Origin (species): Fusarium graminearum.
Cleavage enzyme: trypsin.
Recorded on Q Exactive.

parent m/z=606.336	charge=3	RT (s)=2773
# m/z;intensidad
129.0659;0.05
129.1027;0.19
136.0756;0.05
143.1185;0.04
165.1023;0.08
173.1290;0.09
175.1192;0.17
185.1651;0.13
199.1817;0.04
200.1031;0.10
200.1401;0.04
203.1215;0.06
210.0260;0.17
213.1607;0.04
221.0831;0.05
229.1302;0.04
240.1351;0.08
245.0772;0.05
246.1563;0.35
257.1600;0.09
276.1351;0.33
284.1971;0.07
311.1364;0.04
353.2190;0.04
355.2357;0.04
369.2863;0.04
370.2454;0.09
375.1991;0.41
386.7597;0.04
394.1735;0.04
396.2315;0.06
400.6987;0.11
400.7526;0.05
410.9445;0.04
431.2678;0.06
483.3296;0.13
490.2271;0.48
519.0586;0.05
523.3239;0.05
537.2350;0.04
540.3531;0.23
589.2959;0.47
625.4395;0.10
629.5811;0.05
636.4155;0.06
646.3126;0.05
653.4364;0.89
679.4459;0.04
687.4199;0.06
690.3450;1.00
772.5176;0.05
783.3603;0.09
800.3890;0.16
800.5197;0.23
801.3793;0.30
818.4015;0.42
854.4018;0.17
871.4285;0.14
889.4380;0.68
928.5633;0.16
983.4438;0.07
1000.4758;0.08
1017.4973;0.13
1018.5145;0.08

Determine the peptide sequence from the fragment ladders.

Given a precursor m/z of 606.336 and a charge of 3+, the neutral mass equals 1815.986 Da.

From the C-terminus, the y series, with water plus one proton (19.018) as its origin:
y1 175.1192: +156.1014 = R
y2 246.1563: +71.0371 = A
y3 375.1991: +129.0428 = E
y4 490.2271: +115.0280 = D
y5 589.2959: +99.0688 = V
y6 690.3450: +101.0491 = T
y7 818.4015: +128.0565 = Q
y8 889.4380: +71.0365 = A
y9 1017.4973: +128.0593 = Q
Last y ion to whole peptide (MH+): 799.50 = a gap of unknown composition

b series, read from the N-terminus, beginning at a proton (1.007):
b2 257.1600: +256.1527 = maybe K + Q; order not shown
b3 370.2454: +113.0854 = L/I
b4 483.3296: +113.0842 = L/I
b5 540.3531: +57.0235 = G
b6 653.4364: +113.0833 = L/I
b8 928.5633: +275.1269 = maybe F + Q, or K + M(+15.99); order not shown

b 653.4364 plus y 1017.4973 differs from the neutral mass plus two protons by 147.07 = F

Result: (256.1527 Da)LLGLFQAQTVDEAR, incomplete where a mass is shown. Each L may be isoleucine.

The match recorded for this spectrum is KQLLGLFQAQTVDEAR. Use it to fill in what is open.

Gap 256.1527 -> KQ (256.154)
Total: 1815.984 Da calculated, 1815.986 Da from the precursor.

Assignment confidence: 99%
Labelled peaks:
  175.1192 y1
  246.1563 y2
  375.1991 y3
  490.2271 y4
  589.2959 y5
  690.3450 y6
  818.4015 y7
  889.4380 y8
  1017.4973 y9
  257.1600 b2
  370.2454 b3
  483.3296 b4
  540.3531 b5
  653.4364 b6
  400.7526 b7^2
  928.5633 b8
  229.1302 y2-NH3
  800.3890 y7-H2O
  801.3793 y7-NH3
  400.6987 y7-H2O^2
  871.4285 y8-H2O
  1000.4758 y9-NH3
  240.1351 b2-NH3
  353.2190 b3-NH3
  523.3239 b5-NH3
  625.4395 a6
  200.1031 internal QA
  245.0772 internal DE
  276.1351 internal FQ
  284.1971 internal LLG
  355.2357 internal QLL
  431.2678 internal LGLF